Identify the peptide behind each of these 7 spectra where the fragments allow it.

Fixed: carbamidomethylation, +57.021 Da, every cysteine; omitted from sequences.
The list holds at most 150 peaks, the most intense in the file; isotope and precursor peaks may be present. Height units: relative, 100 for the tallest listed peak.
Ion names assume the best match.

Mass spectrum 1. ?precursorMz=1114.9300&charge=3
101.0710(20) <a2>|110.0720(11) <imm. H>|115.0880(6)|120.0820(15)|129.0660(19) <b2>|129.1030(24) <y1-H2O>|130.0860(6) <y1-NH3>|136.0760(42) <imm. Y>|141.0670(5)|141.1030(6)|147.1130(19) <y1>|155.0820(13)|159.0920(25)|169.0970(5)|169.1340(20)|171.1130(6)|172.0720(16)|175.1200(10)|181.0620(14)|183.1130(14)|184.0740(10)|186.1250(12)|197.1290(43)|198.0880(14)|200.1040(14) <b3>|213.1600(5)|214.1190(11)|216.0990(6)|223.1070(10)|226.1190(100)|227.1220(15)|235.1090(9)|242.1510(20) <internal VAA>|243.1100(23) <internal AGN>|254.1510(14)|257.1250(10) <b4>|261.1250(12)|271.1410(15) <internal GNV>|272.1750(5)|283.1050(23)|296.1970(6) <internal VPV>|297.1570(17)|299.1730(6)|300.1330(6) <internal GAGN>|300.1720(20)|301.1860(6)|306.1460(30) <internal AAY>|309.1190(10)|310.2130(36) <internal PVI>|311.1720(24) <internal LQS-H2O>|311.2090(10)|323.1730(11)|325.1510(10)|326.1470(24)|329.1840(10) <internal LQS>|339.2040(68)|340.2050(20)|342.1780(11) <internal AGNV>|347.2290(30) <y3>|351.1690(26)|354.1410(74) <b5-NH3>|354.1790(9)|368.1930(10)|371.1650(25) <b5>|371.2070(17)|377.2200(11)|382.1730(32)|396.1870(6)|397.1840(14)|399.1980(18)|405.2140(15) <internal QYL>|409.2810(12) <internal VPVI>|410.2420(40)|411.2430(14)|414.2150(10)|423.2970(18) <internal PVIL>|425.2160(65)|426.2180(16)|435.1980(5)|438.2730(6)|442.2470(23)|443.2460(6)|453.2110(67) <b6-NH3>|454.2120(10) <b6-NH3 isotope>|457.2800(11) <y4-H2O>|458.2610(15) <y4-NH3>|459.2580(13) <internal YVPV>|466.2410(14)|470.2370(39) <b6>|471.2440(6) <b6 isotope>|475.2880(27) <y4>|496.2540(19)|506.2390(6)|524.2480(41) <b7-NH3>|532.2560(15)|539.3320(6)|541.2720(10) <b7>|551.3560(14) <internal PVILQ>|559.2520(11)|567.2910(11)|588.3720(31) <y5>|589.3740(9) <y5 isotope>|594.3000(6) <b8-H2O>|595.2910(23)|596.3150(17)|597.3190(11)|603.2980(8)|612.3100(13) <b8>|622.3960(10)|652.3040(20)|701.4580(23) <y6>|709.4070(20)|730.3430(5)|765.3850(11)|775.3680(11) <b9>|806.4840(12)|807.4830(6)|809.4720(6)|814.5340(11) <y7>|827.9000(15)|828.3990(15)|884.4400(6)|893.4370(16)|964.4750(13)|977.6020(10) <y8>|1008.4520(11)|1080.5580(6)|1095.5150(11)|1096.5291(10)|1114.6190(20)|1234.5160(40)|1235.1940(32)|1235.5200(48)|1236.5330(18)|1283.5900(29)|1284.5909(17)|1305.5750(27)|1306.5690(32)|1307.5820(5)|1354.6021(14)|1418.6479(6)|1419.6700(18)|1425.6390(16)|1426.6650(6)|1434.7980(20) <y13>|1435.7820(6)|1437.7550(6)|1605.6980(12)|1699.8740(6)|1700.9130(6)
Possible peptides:
- AGAGNVAAYVPVILQSMHQGGNTQYLLLQSIK at M+1	95%
Backbone bonds with an ion: 16 of 31
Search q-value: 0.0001
Precursor neutral mass: 3341.768 Da (M+1 peak)
Residues the ladder does not order: A1-G2, V10-Q19, G20-Q24, S30-I31

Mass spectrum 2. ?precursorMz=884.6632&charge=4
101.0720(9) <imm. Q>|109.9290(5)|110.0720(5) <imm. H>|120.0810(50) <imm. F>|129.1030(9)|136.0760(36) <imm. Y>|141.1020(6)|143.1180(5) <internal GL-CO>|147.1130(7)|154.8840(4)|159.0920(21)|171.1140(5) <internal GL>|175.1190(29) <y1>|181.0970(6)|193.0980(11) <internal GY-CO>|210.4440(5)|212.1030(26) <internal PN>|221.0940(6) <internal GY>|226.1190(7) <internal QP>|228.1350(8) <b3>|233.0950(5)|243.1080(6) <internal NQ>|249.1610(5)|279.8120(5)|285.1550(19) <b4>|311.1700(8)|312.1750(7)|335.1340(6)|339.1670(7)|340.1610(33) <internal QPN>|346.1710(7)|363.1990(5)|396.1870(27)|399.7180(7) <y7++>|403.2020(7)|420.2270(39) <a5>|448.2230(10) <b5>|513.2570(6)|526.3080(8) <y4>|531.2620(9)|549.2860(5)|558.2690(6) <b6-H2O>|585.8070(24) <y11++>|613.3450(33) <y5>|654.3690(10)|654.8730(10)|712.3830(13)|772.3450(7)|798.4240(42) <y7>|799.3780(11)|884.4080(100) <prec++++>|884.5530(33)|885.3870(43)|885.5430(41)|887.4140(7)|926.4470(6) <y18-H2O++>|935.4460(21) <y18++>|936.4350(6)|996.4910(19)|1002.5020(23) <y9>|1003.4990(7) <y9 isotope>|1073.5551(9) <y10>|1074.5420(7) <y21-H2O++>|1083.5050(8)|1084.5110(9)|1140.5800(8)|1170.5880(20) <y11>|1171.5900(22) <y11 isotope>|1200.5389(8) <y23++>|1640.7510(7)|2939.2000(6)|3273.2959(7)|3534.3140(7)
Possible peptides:
- GGLGYQPNQYGM(ox)SPQAPHGYASSPAGFGQSTLHR at M+1	80%
- GGLGYQPN(deam)QYGM(ox)SPQAPHGYASSPAGFGQSTLHR	5%
- none of these	15%
A deamidated peptide is hard to tell from a heavier isotope of the unmodified one.
Precursor neutral mass: 3534.624 Da (M+1 peak)

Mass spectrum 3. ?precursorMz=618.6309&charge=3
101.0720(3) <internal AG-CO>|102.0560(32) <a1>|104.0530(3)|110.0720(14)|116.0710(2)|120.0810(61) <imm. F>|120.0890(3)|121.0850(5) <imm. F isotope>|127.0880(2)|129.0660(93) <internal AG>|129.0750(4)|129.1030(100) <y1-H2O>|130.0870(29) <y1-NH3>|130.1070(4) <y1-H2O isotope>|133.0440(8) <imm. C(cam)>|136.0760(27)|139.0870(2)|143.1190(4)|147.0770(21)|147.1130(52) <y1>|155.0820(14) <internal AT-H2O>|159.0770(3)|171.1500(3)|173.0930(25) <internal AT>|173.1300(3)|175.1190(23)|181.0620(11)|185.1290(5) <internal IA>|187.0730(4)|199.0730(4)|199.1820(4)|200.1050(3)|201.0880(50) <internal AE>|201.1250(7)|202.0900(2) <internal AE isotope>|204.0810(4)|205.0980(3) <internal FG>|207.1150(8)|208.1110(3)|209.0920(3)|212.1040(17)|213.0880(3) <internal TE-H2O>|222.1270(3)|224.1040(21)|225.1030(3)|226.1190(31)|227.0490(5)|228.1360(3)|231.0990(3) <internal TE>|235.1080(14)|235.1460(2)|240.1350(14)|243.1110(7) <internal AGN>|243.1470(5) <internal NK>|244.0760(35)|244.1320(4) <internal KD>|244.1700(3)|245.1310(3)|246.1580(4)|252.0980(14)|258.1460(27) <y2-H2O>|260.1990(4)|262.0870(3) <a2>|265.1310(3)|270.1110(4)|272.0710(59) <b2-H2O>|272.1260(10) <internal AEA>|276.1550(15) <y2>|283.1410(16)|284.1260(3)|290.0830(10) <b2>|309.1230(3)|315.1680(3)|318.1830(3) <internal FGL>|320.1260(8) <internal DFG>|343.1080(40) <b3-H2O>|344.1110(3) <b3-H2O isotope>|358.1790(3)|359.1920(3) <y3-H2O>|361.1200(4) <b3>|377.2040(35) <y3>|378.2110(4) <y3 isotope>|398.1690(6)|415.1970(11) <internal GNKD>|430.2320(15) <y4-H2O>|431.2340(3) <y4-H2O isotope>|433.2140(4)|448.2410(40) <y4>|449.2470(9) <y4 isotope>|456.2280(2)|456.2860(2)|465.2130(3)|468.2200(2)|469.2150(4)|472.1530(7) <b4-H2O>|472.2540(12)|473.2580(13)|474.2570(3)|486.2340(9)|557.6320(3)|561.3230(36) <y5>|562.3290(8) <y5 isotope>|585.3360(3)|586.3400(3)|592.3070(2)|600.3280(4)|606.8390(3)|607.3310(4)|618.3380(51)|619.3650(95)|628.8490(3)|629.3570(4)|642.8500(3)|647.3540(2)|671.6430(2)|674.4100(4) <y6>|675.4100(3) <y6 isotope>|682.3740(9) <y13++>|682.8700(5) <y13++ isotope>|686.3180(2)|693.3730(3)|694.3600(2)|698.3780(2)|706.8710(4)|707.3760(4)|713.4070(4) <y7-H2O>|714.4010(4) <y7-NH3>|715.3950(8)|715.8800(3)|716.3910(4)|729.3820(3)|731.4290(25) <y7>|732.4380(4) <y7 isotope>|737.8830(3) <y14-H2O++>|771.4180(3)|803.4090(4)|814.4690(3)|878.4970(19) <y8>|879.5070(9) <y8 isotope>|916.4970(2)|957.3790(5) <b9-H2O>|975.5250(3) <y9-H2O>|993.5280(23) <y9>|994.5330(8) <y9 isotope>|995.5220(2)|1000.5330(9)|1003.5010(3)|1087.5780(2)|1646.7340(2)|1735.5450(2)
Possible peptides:
- ECAEAGNKDFGLIATEK at M+1	99%
Backbone bonds with an ion: 12 of 16
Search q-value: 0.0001
Precursor neutral mass: 1852.871 Da (M+1 peak)
Residues the ladder does not order: E1-C2, A5-K8

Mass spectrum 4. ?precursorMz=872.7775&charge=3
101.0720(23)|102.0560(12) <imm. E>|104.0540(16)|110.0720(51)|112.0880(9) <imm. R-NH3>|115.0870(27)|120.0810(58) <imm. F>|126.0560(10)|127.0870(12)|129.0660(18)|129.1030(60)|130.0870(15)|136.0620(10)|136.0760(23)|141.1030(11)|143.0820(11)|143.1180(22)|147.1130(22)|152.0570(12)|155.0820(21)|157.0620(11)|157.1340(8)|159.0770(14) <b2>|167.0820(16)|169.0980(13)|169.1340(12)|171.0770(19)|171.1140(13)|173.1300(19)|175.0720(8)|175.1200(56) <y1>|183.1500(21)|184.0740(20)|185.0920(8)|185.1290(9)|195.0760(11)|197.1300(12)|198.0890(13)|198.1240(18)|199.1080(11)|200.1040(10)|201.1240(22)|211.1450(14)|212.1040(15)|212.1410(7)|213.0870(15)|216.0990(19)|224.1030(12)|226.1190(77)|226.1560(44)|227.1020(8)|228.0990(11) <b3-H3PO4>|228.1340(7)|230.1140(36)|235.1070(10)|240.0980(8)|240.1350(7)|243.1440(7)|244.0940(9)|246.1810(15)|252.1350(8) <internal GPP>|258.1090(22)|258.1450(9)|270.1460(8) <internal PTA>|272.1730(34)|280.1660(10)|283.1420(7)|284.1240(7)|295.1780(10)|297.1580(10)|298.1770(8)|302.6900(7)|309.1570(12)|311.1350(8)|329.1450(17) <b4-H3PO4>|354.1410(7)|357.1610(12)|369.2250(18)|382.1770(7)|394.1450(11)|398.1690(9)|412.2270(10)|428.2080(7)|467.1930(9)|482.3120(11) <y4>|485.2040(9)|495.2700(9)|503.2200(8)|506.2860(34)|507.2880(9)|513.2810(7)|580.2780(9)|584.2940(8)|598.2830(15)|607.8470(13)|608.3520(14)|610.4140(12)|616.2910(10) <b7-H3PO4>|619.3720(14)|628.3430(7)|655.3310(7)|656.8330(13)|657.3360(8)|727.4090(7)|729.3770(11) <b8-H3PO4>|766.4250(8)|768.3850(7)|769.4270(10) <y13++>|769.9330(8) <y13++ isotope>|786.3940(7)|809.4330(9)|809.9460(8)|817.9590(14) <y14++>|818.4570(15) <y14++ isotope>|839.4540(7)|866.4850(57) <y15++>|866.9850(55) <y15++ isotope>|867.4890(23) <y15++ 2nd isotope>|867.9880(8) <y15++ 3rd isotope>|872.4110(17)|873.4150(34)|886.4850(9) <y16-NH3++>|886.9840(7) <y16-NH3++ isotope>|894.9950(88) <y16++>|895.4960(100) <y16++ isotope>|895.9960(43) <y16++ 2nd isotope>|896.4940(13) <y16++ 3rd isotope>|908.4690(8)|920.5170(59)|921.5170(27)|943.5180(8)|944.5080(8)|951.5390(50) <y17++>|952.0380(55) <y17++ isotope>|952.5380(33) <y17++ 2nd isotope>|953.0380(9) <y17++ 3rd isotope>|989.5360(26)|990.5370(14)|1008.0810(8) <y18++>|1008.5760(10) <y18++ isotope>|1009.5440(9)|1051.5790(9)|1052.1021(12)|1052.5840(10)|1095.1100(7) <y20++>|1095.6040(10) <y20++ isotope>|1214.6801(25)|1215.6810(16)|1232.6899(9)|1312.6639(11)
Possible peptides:
- SAS(ph)TSSILGPPPTAPERFEKPPLR at M+1	55%
- SASTS(ph)SILGPPPTAPERFEKPPLR at M+1	15%
- SAST(ph)SSILGPPPTAPERFEKPPLR at M+1	15%
- S(ph)ASTSSILGPPPTAPERFEKPPLR at M+1	5%
The doubt is over which residue is modified.
Precursor neutral mass: 2615.311 Da (M+1 peak)

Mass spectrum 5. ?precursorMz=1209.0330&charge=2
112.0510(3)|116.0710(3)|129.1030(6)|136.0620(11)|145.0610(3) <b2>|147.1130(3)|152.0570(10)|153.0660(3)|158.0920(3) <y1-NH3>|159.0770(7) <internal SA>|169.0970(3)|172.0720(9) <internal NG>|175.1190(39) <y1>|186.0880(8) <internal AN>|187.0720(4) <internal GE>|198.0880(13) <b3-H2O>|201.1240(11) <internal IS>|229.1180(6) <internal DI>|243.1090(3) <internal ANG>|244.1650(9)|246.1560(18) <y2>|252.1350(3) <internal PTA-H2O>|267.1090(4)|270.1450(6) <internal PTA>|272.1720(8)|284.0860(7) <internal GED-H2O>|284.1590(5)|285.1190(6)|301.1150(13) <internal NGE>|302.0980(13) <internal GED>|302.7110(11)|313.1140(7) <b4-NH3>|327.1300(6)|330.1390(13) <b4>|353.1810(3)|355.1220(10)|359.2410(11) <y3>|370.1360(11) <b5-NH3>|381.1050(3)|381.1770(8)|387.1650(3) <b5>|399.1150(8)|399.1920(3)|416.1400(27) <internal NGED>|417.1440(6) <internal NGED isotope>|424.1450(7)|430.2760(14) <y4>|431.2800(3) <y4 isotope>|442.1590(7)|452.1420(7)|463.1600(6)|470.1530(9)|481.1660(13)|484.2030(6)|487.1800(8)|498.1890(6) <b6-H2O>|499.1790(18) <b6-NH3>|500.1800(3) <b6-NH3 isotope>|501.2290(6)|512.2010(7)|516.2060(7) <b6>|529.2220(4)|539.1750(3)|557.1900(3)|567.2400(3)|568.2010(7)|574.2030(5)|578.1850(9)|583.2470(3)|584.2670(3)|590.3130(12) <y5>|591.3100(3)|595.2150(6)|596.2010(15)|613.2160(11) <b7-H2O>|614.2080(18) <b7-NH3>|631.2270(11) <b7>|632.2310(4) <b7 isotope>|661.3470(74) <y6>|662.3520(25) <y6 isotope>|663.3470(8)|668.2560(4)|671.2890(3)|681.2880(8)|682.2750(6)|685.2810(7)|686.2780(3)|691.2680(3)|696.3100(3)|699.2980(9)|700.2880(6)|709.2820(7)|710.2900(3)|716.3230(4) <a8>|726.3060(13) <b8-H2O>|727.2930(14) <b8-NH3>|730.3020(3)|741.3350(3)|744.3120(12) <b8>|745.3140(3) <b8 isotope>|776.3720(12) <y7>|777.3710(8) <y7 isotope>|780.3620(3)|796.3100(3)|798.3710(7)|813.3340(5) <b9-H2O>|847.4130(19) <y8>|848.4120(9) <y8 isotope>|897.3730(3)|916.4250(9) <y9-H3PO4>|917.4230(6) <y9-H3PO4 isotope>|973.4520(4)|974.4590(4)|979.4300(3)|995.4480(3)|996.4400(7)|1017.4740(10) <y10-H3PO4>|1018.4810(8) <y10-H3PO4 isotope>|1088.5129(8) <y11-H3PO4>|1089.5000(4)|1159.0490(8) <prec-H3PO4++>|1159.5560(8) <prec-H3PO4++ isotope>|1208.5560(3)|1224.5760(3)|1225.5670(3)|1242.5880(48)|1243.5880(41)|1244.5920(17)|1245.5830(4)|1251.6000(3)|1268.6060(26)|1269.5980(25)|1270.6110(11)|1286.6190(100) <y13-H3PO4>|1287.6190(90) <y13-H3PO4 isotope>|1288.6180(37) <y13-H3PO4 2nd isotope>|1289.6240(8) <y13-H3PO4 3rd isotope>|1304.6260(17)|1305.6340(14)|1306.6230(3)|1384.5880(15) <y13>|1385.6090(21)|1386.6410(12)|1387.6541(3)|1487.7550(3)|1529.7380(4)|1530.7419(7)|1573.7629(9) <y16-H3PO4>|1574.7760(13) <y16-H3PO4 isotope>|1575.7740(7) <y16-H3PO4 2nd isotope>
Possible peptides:
- GSANGEDISTVPTATS(ph)ADACALAR at M+2	90%
- GSANGEDISTVPTAT(ph)SADACALAR at M+2	5%
The doubt is over which residue is modified.
Backbone bonds with an ion: 15 of 23
Precursor neutral mass: 2416.051 Da (M+2 peak)
Residues the ladder does not order: G1-S2, A3-N4, S9-V11, P12-S16

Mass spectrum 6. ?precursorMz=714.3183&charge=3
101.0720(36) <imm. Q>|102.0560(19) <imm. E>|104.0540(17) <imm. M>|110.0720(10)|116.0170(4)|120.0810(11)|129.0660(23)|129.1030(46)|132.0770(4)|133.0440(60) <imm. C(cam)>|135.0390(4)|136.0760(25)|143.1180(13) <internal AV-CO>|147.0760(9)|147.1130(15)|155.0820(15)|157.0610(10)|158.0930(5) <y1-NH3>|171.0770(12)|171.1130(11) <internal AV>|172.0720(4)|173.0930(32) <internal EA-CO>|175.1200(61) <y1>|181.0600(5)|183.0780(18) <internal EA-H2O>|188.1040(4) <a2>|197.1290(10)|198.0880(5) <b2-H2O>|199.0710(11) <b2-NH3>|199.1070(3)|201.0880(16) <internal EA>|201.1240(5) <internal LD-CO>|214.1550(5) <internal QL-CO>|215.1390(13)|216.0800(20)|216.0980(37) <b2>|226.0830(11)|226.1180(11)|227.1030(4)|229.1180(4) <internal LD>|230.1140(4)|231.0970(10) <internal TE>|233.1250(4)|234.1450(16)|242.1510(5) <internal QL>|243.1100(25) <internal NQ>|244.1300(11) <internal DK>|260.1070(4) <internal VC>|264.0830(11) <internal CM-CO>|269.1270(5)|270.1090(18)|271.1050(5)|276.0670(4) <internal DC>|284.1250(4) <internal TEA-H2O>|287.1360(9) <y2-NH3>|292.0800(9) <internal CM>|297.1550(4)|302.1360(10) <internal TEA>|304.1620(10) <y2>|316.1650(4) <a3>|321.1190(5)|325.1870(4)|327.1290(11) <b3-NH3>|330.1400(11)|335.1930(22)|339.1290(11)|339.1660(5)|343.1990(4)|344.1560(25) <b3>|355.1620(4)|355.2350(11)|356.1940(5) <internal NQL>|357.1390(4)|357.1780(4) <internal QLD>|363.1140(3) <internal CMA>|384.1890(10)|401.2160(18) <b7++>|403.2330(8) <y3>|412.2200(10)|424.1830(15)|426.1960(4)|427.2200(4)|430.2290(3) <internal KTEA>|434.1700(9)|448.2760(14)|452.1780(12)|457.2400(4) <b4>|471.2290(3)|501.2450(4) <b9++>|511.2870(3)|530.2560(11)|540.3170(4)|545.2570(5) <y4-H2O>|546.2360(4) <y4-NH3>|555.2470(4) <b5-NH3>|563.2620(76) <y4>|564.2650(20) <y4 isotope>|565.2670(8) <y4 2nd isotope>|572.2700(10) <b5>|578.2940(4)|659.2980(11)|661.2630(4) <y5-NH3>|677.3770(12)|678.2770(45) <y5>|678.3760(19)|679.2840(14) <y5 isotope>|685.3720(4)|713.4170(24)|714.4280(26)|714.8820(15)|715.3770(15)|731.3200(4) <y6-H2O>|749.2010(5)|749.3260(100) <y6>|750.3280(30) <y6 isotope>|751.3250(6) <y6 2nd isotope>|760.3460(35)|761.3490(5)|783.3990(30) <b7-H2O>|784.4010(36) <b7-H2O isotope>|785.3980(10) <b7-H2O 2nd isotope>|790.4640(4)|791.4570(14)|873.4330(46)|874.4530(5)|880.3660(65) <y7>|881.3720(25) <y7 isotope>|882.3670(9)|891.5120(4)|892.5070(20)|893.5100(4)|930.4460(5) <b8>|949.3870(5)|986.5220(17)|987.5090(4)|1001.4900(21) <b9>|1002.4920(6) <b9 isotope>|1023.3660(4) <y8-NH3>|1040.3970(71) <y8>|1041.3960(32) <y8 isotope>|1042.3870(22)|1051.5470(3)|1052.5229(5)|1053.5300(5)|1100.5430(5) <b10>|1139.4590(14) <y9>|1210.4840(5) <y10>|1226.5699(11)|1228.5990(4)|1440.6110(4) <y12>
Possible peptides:
- TNQLDKTEAVCMADCVER at M+1	99%
Backbone bonds with an ion: 16 of 17
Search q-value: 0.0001
Precursor neutral mass: 2139.933 Da (M+1 peak)
Residues the ladder does not order: T1-N2

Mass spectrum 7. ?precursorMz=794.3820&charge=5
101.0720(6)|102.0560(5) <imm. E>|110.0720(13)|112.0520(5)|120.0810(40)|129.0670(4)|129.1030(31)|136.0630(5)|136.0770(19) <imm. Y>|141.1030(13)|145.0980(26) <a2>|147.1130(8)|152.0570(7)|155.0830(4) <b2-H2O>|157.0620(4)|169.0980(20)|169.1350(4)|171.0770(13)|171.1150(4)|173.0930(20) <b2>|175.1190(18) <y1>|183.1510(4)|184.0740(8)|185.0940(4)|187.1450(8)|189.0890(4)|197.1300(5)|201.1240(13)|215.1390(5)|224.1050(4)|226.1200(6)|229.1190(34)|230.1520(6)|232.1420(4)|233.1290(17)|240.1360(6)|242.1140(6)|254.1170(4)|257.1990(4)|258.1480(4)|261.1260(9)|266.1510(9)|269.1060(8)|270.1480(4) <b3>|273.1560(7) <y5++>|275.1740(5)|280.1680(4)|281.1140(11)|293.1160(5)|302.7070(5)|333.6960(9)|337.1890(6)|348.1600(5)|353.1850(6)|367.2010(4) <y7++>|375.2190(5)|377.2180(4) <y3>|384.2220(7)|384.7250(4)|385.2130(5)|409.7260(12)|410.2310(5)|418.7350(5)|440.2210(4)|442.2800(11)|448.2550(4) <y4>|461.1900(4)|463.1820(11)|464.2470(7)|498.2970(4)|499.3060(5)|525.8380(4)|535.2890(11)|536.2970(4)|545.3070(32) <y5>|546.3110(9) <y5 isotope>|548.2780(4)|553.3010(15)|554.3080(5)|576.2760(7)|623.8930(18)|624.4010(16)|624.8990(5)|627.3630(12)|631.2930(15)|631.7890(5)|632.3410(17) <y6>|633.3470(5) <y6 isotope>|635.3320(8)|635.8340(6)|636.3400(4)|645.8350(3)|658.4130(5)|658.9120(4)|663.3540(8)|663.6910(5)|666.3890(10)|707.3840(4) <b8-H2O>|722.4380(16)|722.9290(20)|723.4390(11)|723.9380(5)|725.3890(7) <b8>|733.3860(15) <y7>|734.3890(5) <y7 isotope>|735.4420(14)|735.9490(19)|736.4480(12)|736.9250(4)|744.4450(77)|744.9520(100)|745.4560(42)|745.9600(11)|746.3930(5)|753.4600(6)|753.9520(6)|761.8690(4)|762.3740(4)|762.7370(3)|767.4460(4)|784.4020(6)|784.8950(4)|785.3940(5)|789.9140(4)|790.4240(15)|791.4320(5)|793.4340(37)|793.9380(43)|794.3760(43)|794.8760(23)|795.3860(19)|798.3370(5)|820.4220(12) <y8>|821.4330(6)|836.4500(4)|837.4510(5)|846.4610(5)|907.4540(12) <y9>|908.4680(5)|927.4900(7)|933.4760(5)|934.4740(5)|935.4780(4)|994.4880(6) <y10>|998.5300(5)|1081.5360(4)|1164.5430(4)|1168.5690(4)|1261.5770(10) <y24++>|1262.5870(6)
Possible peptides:
- TAPAPSSIITSAPYSDLTETLTKS(ph)PTSSSSSSTSPATTR at M+2	20%
- TAPAPSSIITS(ph)APYSDLTETLTKSPTSSSSSSTSPATTR at M+2	15%
- TAPAPSSIITSAPY(ph)SDLTETLTKSPTSSSSSSTSPATTR at M+2	10%
- TAPAPSSIIT(ph)SAPYSDLTETLTKSPTSSSSSSTSPATTR at M+2	10%
- none of these	45%
The doubt is over which residue is modified.
Precursor neutral mass: 3966.874 Da (M+2 peak)

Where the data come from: Source species: Neurospora crassa. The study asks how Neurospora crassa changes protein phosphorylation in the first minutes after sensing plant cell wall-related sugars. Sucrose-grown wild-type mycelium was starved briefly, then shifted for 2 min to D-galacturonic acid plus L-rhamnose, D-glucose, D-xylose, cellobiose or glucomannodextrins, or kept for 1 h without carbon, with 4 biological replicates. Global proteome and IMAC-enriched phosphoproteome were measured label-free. Proteins were cut into peptides with trypsin. Measurements were performed with Q Exactive as the instrument.